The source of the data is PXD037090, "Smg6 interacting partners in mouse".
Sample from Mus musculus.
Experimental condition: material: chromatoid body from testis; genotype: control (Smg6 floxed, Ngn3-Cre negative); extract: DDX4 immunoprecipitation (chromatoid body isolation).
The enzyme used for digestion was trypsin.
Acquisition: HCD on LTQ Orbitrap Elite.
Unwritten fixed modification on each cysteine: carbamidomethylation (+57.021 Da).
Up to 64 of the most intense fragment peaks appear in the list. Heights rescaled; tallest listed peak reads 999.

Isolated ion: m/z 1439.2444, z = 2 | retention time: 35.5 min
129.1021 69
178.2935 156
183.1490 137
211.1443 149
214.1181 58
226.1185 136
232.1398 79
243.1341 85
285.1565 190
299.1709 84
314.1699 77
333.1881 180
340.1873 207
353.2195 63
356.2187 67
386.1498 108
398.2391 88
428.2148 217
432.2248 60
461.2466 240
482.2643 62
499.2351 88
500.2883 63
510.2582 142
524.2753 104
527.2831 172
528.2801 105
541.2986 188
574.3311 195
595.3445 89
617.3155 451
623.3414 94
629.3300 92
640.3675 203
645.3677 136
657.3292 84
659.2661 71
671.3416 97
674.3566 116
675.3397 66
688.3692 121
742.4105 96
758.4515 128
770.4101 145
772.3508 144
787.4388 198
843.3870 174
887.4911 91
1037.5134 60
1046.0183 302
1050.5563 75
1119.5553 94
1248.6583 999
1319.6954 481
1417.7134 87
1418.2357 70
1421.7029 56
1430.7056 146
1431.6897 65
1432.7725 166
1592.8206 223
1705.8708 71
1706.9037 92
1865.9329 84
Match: VNALELFPQCLCLAPTYELALQTGR (confidence 0.90)
Chemical formula: C128H205N33O38S2
Precursor error: +6.2 ppm
Intensity explained: 65%
Protein match: ATP-dependent RNA helicase DDX25 (Ddx25, Q9QY15)
Organism: Mus musculus
Residues whose order the peaks leave open: V1-N2, P8-Q9, C10-L11, P15-T16, G24-R25
Interpreted peaks:
129.1021 69 n/a
178.2935 156 n/a
183.1490 137 n/a
211.1443 149 n/a
214.1181 58 b2
226.1185 136 internal PQ
232.1398 79 y2
243.1341 85 internal LE
285.1565 190 b3
299.1709 84 internal NAL
314.1699 77 internal ALE
333.1881 180 y3
340.1873 207 n/a
353.2195 63 n/a
356.2187 67 internal LEL
386.1498 108 internal PQC
398.2391 88 b4
428.2148 217 internal NALE
432.2248 60 n/a
461.2466 240 y4
482.2643 62 n/a
499.2351 88 internal PQCL
500.2883 63 n/a
510.2582 142 b5-NH3
524.2753 104 n/a
527.2831 172 b5
528.2801 105 n/a
541.2986 188 n/a
574.3311 195 y5
595.3445 89 n/a
617.3155 451 n/a
623.3414 94 b6-NH3
629.3300 92 n/a
640.3675 203 b6
645.3677 136 y6
657.3292 84 n/a
659.2661 71 internal PQCLC
671.3416 97 n/a
674.3566 116 n/a
675.3397 66 internal PTYELA
688.3692 121 n/a
742.4105 96 n/a
758.4515 128 y7
770.4101 145 b7-NH3
772.3508 144 internal PQCLCL
787.4388 198 b7
843.3870 174 n/a
887.4911 91 y8
1037.5134 60 y18-NH3^2+
1046.0183 302 y18^2+
1050.5563 75 y9
1119.5553 94 y19^2+
1248.6583 999 y11
1319.6954 481 y12
1417.7134 87 n/a
1418.2357 70 n/a
1421.7029 56 n/a
1430.7056 146 n/a
1431.6897 65 n/a
1432.7725 166 y13
1592.8206 223 y14
1705.8708 71 n/a
1706.9037 92 n/a
1865.9329 84 y16